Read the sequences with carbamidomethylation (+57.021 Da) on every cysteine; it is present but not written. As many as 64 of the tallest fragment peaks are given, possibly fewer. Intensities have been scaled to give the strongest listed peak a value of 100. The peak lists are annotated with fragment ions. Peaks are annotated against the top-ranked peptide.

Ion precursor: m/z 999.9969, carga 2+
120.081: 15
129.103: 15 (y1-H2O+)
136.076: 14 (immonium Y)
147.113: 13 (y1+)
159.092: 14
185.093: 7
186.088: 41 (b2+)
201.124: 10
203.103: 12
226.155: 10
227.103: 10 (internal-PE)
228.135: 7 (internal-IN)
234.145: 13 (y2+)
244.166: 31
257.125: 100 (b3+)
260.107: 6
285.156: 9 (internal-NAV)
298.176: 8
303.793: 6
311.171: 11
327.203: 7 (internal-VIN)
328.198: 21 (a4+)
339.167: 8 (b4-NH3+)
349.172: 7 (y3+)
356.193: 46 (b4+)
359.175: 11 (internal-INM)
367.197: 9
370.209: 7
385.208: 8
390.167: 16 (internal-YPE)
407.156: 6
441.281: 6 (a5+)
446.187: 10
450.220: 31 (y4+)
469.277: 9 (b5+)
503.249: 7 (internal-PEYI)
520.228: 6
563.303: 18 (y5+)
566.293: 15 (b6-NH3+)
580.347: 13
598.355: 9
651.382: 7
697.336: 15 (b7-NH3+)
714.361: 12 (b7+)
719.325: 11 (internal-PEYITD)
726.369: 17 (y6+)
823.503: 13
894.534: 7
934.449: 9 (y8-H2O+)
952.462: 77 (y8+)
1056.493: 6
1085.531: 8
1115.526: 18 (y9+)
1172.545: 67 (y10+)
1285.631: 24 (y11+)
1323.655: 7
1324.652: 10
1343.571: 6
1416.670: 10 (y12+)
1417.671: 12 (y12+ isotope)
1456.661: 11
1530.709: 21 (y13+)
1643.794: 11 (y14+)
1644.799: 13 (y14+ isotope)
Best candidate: ANAVINMIGYPEYITDSK - 99%
Chemical formula: C89H139N21O29S | Calculated monoisotopic mass: 1997.9768 Da | Error: +1.2 ppm | Cleavages seen: 15 of 17 | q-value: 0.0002

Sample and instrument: Species: Actinia fragacea. Proteins were proteolysed with trypsin. Mass spectrometer: Q Exactive HF. Fragmentation method: HCD.